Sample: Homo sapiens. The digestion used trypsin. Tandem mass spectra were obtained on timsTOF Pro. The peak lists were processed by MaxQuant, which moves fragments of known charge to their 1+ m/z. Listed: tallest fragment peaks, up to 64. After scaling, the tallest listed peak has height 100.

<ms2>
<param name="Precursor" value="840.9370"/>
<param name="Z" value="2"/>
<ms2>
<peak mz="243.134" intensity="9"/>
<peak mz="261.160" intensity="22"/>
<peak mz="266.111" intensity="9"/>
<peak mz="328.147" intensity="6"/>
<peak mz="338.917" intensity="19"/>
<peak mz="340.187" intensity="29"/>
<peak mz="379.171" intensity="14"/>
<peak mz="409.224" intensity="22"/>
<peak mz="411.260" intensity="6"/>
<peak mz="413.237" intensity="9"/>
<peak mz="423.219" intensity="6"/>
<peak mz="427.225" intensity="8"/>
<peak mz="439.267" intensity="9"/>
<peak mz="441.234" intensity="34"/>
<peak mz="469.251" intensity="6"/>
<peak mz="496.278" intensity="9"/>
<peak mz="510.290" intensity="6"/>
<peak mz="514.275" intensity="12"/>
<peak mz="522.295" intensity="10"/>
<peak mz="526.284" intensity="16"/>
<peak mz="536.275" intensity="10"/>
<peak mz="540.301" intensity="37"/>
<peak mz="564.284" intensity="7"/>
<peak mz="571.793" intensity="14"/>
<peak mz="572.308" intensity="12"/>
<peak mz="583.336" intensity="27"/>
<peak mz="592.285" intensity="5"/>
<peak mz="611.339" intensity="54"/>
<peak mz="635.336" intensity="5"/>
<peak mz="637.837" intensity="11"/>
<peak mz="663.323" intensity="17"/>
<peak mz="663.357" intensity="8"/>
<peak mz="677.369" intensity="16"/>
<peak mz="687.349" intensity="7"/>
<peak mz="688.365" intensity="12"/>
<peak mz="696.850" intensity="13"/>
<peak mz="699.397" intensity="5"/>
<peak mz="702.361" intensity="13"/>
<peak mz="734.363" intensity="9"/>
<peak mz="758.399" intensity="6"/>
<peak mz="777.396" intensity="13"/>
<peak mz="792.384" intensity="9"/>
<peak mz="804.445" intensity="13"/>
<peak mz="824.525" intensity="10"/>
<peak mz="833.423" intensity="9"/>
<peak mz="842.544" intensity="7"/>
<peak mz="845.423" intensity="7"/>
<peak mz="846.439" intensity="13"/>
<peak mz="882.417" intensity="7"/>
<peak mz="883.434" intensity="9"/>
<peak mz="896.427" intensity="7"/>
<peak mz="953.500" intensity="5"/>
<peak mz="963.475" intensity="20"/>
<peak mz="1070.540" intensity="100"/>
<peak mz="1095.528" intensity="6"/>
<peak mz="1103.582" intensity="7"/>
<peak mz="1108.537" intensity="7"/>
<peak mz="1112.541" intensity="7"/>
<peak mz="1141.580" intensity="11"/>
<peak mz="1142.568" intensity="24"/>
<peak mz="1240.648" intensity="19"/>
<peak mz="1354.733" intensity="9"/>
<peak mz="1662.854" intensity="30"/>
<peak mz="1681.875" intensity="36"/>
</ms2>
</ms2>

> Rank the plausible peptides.
1) TPEIVAPQSAHAAFNK | almost certain, 99%

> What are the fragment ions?
y2 261.160 | y6 687.349 | y7 758.399 | y8 845.423 | y8²⁺ 423.219 | y10 1070.540 | y11 1141.580 | y12 1240.648 | y13²⁺ 677.369 | b3 328.147 | b4 441.234 | b5 540.301 | b6 611.339 | b5-H2O 522.295 | b14-NH3²⁺ 702.361 | a4 413.237 | internal PEI 340.187 | internal PEIVA 510.290 | internal PQSAHA 592.285